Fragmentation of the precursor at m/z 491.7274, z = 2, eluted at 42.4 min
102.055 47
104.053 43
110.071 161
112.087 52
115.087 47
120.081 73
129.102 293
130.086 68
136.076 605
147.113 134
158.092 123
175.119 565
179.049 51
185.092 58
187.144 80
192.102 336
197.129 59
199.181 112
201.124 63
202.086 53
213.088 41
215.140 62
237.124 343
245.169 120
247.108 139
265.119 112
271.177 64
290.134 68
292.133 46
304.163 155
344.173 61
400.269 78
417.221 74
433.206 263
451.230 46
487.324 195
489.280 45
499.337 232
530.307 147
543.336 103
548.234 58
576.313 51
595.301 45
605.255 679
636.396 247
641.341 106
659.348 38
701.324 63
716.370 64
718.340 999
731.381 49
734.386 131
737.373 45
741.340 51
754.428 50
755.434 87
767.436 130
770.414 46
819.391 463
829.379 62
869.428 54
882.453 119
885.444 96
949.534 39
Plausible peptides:
#1 YTLGDEER [0.99]
Modified residues: none
Mass error: -0.1 ppm
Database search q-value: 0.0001
Precursor neutral mass: 981.440 Da
Annotation:
175.119: y1
304.163: y2
433.206: y3
548.234: y4
605.255: y5
718.340: y6
819.391: y7
265.119: b2
158.092: y1-NH3
247.108: b2-H2O
237.124: a2
187.144: int(TL-CO)
197.129: int(TL-H2O)
215.140: int(TL)
102.055: E immonium
112.087: R-NH3 immonium
136.076: Y immonium

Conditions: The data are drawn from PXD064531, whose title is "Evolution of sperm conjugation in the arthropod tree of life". Digest: trypsin. The instrument used was Orbitrap Fusion Lumos.